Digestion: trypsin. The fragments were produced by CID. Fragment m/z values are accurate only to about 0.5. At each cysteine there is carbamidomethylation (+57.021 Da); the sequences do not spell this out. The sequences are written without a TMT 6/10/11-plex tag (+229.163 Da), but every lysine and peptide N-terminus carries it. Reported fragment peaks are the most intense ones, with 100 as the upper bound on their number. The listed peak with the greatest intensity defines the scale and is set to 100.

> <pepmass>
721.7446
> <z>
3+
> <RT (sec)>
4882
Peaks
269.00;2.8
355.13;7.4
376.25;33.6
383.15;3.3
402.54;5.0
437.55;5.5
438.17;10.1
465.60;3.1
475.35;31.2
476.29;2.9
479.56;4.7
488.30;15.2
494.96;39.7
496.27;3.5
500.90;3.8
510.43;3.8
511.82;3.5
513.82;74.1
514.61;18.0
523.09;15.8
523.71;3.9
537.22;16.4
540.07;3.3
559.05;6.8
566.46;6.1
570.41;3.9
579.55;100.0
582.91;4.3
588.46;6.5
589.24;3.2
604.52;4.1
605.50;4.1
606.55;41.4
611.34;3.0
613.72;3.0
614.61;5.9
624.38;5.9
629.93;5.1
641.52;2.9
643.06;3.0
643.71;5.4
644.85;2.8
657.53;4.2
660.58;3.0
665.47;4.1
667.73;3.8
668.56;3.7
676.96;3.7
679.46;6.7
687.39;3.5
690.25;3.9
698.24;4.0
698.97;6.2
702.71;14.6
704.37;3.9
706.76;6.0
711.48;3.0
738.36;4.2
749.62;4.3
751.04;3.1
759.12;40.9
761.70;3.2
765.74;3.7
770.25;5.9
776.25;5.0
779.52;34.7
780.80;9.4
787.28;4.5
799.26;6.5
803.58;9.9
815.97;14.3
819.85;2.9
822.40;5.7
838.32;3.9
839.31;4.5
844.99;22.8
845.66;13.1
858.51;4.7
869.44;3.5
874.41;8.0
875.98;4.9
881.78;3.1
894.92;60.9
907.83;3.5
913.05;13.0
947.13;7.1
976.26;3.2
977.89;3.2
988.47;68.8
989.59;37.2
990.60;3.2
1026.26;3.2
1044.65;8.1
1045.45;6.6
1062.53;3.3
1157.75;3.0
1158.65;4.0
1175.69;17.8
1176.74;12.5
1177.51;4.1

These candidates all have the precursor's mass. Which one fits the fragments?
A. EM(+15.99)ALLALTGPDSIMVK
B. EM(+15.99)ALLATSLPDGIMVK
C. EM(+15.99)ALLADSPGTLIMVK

B, EM(+15.99)ALLATSLPDGIMVK.

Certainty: 99%
Assigned peaks:
376.25: y1
475.35: y2
476.29: y2+i
488.30: b2-H2O or b7^2
494.96: y7^2
523.09: b8-H2O^2
579.55: b9-H2O^2
606.55: y3
690.25: b4
779.52: b13^2
803.58: b5
844.99: b14^2
874.41: b6
894.92: b15^2
988.47: y7
989.59: y7+i
1044.65: b8-H2O
1045.45: b8-H2O+i
1062.53: b8
1175.69: b9
1176.74: b9+i